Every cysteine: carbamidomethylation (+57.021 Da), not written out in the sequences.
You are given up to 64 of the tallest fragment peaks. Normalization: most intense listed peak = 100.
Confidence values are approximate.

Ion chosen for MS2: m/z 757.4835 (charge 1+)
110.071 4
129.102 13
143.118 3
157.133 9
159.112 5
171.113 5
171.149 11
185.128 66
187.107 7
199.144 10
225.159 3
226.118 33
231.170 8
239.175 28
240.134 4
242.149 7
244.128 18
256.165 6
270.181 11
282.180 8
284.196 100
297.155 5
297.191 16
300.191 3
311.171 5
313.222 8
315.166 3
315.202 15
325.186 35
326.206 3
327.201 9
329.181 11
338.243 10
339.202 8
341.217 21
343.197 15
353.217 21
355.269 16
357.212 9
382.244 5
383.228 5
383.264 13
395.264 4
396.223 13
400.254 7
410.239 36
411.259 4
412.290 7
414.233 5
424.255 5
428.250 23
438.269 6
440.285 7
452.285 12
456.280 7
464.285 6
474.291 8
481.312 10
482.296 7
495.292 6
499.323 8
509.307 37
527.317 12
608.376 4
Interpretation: LAVVGSVL
Probability: 75%
Could also be: LGLGSVVL, probability 20%
Different peptides fit this precursor.
Observed mass: 756.476 Da
What each peak is (top candidate): {"157.133": "a(2)", "185.128": "b(2)", "226.118": "int VGS-H2O", "231.170": "y(2)", "244.128": "int VGS", "256.165": "int VVG", "270.181": "int AVV", "284.196": "b(3)", "300.191": "y(3)-H2O", "327.201": "int AVVG", "343.197": "int VVGS", "355.269": "a(4)", "357.212": "y(4)-H2O", "383.264": "b(4)", "412.290": "a(5)", "440.285": "b(5)", "456.280": "y(5)-H2O", "474.291": "y(5)", "499.323": "a(6)", "509.307": "b(6)-H2O", "527.317": "b(6)", "608.376": "b(7)-H2O"}

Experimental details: Recorded for this sample: organism: Homo sapiens infected with Mycobacterium bovis BCG; strain: THP-1; material: macrophage-like cells (PMA-differentiated); treatment: infection with BCG-GFP; extract: HLA class I-bound peptides (W6/32 immunoprecipitation); fraction: pooled even HPLC fractions. Data were acquired on peptides that had not been treated with a protease. Instrument | Orbitrap Fusion Lumos.